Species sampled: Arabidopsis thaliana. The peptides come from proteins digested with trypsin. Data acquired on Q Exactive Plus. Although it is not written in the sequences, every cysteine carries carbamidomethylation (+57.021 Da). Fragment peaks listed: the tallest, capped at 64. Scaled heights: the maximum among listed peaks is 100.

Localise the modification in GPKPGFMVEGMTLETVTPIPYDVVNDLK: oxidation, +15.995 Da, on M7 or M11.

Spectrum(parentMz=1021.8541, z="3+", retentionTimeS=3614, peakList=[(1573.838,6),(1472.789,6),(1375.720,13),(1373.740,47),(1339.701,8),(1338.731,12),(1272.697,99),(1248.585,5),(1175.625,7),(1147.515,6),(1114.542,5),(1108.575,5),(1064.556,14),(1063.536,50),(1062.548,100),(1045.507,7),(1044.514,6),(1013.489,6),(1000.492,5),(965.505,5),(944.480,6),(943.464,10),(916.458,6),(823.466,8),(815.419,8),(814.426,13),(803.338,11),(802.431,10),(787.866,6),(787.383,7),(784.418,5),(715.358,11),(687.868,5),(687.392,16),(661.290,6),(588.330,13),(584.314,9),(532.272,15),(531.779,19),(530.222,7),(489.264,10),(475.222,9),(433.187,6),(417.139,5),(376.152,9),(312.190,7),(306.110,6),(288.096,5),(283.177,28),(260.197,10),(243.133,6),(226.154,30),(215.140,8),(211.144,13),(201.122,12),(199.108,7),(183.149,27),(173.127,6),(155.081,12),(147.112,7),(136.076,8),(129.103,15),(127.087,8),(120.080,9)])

M11 bears the modification, and the peptide is GPKPGFMVEGM[Oxidation]TLETVTPIPYDVVNDLK. Supporting ion data: b7 at 715.358, b8 at 814.426 and b9 at 943.464. Fit: M11, not M7.

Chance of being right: 99%
Peak labels:
147.112,y1
260.197,y2
489.264,y4
588.330,y5
687.392,y6
802.431,y7
965.505,y8
1062.548,y9
531.779,y9++
1175.625,y10
1272.697,y11
1373.740,y12
1472.789,y13
1573.838,y14
155.081,b2
283.177,b3
584.314,b6
715.358,b7
814.426,b8
943.464,b9
1000.492,b10
1147.515,b11
1248.585,b12
129.103,y1-H2O
784.418,y7-H2O
1045.507,y9-NH3
787.383,b15-H2O++
787.866,b15-NH3++
127.087,a2
173.127,int(TV-CO)
183.149,int(PI-CO)
199.108,int(TP)
201.122,int(TV)
211.144,int(PI)
215.140,int(TL)
226.154,int(PK)
243.133,int(LE)
306.110,int(GM[Oxidation]T)
312.190,int(TPI)
376.152,int(PYD)
433.187,int(PGFM)
120.080,Imm-F
136.076,Imm-Y